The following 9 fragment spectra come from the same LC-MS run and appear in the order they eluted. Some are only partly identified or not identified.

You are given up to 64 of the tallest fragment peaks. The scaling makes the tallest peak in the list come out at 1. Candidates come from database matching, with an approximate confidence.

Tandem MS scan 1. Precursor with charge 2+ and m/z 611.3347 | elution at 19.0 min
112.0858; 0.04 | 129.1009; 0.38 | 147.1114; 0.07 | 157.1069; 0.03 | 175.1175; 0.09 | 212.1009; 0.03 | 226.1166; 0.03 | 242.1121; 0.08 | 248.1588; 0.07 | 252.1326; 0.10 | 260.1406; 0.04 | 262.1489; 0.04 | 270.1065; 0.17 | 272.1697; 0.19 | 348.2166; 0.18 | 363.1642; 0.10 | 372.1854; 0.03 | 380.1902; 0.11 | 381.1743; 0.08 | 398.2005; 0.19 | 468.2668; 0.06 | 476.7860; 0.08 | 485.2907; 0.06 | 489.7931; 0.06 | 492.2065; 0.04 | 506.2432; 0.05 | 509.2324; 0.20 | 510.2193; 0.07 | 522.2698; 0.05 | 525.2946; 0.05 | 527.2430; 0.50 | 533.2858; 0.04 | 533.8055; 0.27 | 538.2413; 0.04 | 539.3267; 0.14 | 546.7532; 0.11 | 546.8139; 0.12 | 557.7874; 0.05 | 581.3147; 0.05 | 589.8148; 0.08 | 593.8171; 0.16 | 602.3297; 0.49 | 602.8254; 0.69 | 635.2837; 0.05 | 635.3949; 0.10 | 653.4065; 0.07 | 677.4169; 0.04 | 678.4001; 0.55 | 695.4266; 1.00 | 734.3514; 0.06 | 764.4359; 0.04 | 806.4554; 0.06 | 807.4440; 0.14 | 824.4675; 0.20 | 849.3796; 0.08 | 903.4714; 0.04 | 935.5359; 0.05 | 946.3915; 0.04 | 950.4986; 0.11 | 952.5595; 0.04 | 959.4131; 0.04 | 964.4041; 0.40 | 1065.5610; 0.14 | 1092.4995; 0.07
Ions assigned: 175.12 (y1), 272.17 (y2), 485.29 (y4), 695.43 (y6), 348.22 (y6++), 824.47 (y7), 952.56 (y8), 476.79 (y8++), 533.81 (y9++), 270.11 (b2), 398.20 (b3), 527.24 (b4), 950.50 (b8), 157.11 (y1-H2O), 468.27 (y4-NH3), 678.40 (y6-NH3), 806.46 (y7-H2O), 807.44 (y7-NH3), 935.54 (y8-NH3), 525.29 (y9-NH3++), 380.19 (b3-H2O), 381.17 (b3-NH3), 509.23 (b4-H2O), 510.22 (b4-NH3), 242.11 (a2), 602.33 (precursor-H2O++), 602.83 (precursor-NH3++), 372.19 (int. NKE), 112.09 (imm R-NH3)
Assignment: (+26.02)-ENKEPIGRPR [very likely]
Bonds covered: 7 of 9 | Protein: Citrate synthase (Fjoh_0367, A5FN11) | Location: 401-410

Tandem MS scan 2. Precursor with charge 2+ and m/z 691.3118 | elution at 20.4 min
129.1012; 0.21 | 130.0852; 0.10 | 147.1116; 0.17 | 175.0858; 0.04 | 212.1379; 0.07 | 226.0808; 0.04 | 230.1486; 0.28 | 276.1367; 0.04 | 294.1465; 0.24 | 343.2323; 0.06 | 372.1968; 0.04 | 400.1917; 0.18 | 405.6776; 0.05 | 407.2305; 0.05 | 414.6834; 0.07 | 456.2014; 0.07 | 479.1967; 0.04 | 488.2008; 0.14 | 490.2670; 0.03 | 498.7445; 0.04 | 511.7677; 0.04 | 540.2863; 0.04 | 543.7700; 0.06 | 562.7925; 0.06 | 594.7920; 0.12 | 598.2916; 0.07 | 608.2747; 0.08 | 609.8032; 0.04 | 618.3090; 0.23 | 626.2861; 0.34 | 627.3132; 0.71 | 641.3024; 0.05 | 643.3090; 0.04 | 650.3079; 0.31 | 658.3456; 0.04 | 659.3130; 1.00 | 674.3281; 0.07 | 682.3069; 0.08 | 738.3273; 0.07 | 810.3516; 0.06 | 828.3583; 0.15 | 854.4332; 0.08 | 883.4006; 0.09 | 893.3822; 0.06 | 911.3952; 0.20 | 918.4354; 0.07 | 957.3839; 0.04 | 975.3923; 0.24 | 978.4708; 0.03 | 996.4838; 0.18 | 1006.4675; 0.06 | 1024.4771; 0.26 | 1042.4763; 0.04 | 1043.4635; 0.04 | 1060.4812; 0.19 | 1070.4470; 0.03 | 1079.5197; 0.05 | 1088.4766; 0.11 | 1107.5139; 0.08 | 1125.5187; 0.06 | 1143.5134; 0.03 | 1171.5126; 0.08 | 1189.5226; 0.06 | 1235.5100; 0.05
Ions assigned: 147.11 (y1), 294.15 (y2), 407.23 (y3), 400.19 (b3), 626.29 (b5), 975.39 (b7), 488.20 (b7++), 1088.48 (b8), 1235.51 (b9), 129.10 (y1-H2O), 130.09 (y1-NH3), 230.15 (y2-CH4SO), 276.14 (y2-H2O), 343.23 (y3-CH4SO), 918.44 (y7-CH4SO), 226.08 (b2-H2O), 608.27 (b5-H2O), 957.38 (b7-H2O), 479.20 (b7-H2O++), 1171.51 (b9-CH4SO), 372.20 (a3), 598.29 (a5), 1060.48 (a8), 659.31 (precursor-CH4SO++), 682.31 (precursor-H2O++)
Assignment: ENRPEW(+31.99)MIM(+15.99)K [toss-up] / ENRPEWM(+31.99)IM(+15.99)K [toss-up]
Protein: DNA-directed RNA polymerase subunit beta' (rpoC, A5FIJ4) | Location: 252-261

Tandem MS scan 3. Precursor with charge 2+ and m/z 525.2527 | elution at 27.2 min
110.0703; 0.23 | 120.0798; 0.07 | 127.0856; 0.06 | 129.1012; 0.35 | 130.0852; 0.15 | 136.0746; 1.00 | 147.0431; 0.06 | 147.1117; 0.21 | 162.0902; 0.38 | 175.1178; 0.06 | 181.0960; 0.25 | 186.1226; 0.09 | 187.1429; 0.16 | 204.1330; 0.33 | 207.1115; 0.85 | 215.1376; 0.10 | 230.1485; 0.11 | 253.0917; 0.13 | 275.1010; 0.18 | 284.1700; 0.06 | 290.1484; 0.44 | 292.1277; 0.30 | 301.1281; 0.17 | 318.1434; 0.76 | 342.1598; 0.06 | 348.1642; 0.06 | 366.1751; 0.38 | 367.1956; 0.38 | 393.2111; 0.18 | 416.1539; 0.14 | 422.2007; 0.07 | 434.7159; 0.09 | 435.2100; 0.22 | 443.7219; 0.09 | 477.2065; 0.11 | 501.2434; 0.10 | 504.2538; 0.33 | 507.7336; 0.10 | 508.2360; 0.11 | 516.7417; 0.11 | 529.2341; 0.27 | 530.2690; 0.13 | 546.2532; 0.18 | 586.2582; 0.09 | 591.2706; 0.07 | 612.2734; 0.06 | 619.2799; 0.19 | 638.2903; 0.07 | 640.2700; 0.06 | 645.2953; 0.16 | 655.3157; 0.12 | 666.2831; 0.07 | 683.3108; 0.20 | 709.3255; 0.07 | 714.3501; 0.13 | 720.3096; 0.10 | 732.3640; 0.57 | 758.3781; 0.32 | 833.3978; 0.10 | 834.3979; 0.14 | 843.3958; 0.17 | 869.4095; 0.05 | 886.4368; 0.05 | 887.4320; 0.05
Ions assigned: no ion series assigned
Assignment: none found

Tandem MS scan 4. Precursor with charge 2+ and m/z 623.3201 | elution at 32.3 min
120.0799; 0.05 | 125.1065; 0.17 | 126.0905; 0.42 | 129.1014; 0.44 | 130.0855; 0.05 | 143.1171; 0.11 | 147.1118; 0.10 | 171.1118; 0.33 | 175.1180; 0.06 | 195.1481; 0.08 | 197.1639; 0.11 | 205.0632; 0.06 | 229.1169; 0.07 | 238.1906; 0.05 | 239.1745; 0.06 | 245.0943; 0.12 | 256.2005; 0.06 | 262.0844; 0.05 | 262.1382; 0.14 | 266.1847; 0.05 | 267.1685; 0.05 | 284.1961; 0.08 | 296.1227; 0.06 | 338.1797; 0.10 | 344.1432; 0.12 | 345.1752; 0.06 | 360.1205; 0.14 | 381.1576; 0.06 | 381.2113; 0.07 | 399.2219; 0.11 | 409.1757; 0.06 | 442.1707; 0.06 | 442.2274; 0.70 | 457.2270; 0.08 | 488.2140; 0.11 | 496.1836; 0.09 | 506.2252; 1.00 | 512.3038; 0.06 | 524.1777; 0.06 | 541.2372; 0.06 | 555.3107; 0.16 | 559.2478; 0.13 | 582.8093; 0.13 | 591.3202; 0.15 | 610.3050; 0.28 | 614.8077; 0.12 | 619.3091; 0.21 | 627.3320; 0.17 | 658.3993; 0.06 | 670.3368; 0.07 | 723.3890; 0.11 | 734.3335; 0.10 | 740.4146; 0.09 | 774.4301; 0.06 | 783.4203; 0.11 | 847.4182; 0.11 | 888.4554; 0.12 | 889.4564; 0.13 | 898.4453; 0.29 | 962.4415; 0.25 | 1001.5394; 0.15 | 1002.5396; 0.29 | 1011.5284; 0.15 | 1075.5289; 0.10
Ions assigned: 147.11 (y1), 262.14 (y2), 409.18 (y3), 506.23 (y4), 619.31 (y5), 734.33 (y6), 847.42 (y7), 962.44 (y8), 1075.53 (y9), 171.11 (b1), 284.20 (b2), 399.22 (b3), 512.30 (b4), 627.33 (b5), 740.41 (b6), 129.10 (y1-H2O), 130.09 (y1-NH3), 345.18 (y3-CH4SO), 442.23 (y4-CH4SO), 488.21 (y4-H2O), 555.31 (y5-CH4SO), 670.34 (y6-CH4SO), 783.42 (y7-CH4SO), 898.45 (y8-CH4SO), 1011.53 (y9-CH4SO), 266.18 (b2-H2O), 267.17 (b2-NH3), 381.21 (b3-H2O), 610.31 (b5-NH3), 723.39 (b6-NH3), 143.12 (a1), 256.20 (a2), 591.32 (precursor-CH4SO++), 614.81 (precursor-NH3++), 229.12 (int. LD), 245.09 (int. PM(+15.99)), 344.14 (int. DLD), 360.12 (int. PM(+15.99)D), 457.23 (int. LDLD)
Assignment: (+42.01)-KLDLDIPM(+15.99)DK [very likely]
Bonds covered: 9 of 9 | Protein: DNA-directed RNA polymerase subunit beta (rpoB, A5FIJ3) | Location: 368-377

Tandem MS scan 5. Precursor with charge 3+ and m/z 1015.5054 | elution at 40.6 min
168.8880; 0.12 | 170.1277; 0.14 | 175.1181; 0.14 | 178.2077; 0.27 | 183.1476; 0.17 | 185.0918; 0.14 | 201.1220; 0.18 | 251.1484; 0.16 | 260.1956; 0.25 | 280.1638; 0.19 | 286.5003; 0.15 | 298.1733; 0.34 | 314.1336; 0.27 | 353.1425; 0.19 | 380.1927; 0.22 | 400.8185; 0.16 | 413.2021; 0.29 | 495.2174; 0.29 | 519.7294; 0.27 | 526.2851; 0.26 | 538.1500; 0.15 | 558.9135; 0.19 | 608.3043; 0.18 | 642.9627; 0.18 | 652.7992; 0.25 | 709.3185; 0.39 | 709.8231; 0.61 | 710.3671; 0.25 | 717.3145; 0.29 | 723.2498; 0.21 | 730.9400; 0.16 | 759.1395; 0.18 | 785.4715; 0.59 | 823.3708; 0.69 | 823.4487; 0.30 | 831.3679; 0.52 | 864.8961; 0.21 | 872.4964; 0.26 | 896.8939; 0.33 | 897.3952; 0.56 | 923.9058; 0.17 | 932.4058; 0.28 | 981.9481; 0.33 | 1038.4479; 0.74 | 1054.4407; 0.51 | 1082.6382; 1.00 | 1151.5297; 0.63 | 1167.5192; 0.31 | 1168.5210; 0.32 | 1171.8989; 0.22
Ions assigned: 260.20 (y2), 785.47 (y7), 872.50 (y8), 1082.64 (y10), 608.30 (b5), 1038.45 (b8), 519.73 (b8++), 1151.53 (b9), 709.32 (b11++), 823.37 (b13++), 896.89 (b14++), 932.41 (b15++), 981.95 (b16++), 923.91 (b15-NH3++), 185.09 (int. SP), 201.12 (int. LS), 251.15 (int. IH), 280.16 (int. PLS-H2O), 298.17 (int. PLS), 314.13 (int. PSE), 380.19 (int. IHE), 413.20 (int. PSEV), 495.22 (int. DIHE), 526.29 (int. PSEVL), 709.82 (b11++ M+1), 897.40 (b14++ M+1)
Assignment: RGAWHEWDIHEIDM(+15.99)AVPLSPSEVLLK [likely] / RGAWHEWDIH(+15.99)EIDMAVPLSPSEVLLK [long shot]
Protein: Glucosamine-6-phosphate deaminase (nagB, A5FB65) | Location: 587-612

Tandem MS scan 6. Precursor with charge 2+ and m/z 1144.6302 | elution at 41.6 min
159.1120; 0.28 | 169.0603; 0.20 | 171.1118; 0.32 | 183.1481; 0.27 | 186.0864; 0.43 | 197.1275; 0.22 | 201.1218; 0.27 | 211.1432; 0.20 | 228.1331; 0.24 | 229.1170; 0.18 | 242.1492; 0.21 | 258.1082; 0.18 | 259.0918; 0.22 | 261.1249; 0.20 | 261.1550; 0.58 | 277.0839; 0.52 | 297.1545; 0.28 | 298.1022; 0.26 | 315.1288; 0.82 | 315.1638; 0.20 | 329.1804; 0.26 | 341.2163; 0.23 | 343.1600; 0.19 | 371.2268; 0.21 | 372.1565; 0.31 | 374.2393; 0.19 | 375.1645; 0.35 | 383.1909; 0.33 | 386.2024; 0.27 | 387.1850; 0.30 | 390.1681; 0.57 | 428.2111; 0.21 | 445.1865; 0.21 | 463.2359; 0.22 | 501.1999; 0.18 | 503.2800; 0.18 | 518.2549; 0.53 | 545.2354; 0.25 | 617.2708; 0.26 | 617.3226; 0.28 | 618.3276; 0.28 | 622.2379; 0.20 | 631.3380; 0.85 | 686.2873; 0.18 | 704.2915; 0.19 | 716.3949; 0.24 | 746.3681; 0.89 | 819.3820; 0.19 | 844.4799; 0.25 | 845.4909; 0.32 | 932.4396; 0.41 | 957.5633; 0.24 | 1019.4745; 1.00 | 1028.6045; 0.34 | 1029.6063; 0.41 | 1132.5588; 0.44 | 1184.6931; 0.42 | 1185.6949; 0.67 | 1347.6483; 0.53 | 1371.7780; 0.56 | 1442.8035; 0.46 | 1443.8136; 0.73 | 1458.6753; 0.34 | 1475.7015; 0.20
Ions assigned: 261.16 (y3), 374.24 (y4), 503.28 (y5), 617.32 (y6), 716.39 (y7), 844.48 (y8), 957.56 (y9), 1028.60 (y10), 1184.69 (y12), 171.11 (b2), 371.23 (b4), 618.33 (y6 M+1), 845.49 (y8 M+1), 1029.61 (y10 M+1), 1185.69 (y12 M+1)
Assignment: VAISGFGNVAWGVALKVNELGGK as its M+2 isotope [near certain]
Bonds covered: 11 of 22 | Protein: Glutamate dehydrogenase (Fjoh_0708, A5FM33) | Location: 233-255

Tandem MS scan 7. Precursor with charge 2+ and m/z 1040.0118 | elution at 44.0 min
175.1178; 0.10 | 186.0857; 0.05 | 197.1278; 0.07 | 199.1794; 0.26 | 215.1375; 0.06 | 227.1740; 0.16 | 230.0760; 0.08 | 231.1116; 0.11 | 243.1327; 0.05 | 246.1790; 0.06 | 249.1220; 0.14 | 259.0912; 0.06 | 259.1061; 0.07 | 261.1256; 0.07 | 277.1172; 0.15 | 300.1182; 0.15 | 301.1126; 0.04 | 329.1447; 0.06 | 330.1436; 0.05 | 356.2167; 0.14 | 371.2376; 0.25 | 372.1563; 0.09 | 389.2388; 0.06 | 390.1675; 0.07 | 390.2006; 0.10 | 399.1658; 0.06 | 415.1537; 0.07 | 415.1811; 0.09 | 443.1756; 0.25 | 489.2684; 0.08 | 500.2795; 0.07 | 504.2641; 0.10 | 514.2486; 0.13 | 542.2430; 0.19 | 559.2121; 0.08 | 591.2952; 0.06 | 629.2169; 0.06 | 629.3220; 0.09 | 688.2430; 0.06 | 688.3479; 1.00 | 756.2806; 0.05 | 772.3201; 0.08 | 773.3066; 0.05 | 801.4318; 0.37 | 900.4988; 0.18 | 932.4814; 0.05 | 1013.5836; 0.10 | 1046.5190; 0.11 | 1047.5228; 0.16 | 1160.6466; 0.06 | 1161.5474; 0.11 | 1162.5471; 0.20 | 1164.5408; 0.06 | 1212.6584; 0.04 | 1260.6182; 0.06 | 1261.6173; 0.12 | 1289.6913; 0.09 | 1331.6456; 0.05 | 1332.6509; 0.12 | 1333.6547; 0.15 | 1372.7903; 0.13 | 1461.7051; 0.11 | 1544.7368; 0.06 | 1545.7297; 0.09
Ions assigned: 246.18 (y2), 389.24 (y3), 504.26 (y4), 591.30 (y5), 688.35 (y6), 801.43 (y7), 900.50 (y8), 1013.58 (y9), 1160.65 (y10), 1289.69 (y11), 277.12 (b2), 259.11 (b2-H2O), 330.14 (b3-H2O), 559.21 (b5-H2O), 772.32 (b7-H2O), 773.31 (b7-NH3), 249.12 (a2), 300.12 (int. PSD), 301.11 (int. AND), 329.14 (int. DNV), 390.20 (int. EFL), 415.15 (int. ANDN), 443.18 (int. PSDE(+14.02)), 489.27 (int. VEFL), 542.24 (int. PSDE(+14.02)V)
Assignment: EFANDNVEFLVLPSDE(+14.02)VK [very likely]
Bonds covered: 11 of 17 | Protein: UspA domain protein (Fjoh_2708, A5FGE1) | Location: 209-226

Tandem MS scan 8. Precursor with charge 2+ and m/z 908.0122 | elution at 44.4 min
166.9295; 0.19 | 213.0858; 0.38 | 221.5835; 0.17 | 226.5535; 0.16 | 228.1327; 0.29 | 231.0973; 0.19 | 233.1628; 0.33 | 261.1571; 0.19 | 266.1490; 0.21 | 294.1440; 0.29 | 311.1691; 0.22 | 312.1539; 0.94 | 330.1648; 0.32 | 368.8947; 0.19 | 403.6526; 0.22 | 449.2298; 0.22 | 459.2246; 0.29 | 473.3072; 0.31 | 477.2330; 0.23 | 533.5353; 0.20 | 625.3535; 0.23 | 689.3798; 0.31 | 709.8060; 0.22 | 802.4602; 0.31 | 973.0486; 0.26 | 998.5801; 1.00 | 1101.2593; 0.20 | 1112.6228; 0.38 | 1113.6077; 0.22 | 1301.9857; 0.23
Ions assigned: 473.31 (y4), 689.38 (y6), 802.46 (y7), 998.58 (y9), 1112.62 (y10), 231.10 (b2), 330.16 (b3), 477.23 (b4), 213.09 (b2-H2O), 312.15 (b3-H2O), 459.22 (b4-H2O), 228.13 (int. LN), 233.16 (int. FI-CO), 261.16 (int. FI), 311.17 (int. NPV), 625.35 (int. PVLSEV)
Assignment: ETVFILNPVLSEVQVK [near certain]
Bonds covered: 8 of 15 | Protein: Small ribosomal subunit protein bS6 (rpsF, A5FE77) | Location: 5-20 | Termini: one end was not made by the enzyme

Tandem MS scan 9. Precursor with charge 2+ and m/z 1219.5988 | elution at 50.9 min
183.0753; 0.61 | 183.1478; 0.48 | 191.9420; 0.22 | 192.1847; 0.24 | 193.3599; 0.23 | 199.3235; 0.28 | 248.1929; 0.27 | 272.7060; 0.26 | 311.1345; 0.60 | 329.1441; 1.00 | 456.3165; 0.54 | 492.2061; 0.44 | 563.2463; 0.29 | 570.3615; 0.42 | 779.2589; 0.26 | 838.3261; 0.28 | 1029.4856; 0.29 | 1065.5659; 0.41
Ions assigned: 456.32 (y4), 570.36 (y5), 329.14 (b3), 492.21 (b4), 563.25 (b5), 183.08 (b2-H2O), 311.13 (b3-H2O)
Assignment: (+42.01)-TGQYATGEEVLTYLANDNPIVK [toss-up]

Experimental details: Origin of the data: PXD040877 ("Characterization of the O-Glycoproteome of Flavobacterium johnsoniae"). Species of origin: Flavobacterium johnsoniae UW101. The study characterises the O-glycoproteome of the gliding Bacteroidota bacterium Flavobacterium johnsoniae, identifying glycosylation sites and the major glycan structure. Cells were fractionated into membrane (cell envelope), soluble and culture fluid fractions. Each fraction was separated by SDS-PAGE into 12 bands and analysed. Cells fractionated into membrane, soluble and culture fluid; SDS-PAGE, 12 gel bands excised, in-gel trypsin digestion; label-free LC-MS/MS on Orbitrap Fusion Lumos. Sample details: strain: UW101; material: soluble fraction; extract: SDS-PAGE gel bands, trypsin digest. For digestion, trypsin was used. Instrument | Orbitrap Fusion Lumos.